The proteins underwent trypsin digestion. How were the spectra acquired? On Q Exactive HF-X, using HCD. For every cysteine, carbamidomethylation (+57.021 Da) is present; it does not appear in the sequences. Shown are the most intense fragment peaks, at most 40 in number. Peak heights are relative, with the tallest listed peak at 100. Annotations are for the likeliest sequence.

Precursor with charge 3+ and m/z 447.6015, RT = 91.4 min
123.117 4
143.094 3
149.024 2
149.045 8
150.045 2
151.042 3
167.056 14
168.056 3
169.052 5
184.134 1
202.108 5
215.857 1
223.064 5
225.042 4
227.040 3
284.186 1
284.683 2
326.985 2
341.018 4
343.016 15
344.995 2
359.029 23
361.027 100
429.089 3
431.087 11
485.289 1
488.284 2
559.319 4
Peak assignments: 559.319 [y5], 488.284 [y4]
Best candidate: QLSVAGLIAEAIR, 0.60; or another sequence or form, 0.40